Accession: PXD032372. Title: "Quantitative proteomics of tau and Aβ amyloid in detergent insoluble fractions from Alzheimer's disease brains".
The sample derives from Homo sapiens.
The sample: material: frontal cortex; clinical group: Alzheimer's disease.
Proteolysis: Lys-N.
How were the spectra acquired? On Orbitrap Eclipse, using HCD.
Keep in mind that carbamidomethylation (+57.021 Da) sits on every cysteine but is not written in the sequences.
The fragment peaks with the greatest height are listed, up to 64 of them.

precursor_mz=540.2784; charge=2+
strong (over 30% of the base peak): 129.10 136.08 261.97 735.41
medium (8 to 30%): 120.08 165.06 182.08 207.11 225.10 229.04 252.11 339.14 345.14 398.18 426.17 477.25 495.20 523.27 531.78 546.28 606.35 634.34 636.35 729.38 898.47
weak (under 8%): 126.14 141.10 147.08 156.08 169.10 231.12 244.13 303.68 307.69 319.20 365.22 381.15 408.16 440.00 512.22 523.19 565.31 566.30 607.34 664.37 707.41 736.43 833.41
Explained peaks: {"imm(Y)": 136.08, "b(7)": 735.41, "y(1)": 182.08, "y(2)": 345.14, "b(8)": 898.47, "b(4)-NH3": 477.25, "b(6)": 664.37, "a(7)": 707.41, "b(5)": 565.31}
Ranked matches:
1) KHVEAVAYY (0.99)
PTMs: none
Cleavages seen: 4 of 8
From protein: Small glutamine-rich tetratricopeptide repeat-containing protein alpha (SGTA, O43765)
Position in protein: 174-182
Species: Homo sapiens
Neutral mass: 1078.542 Da
Order taken from the database: K1-A5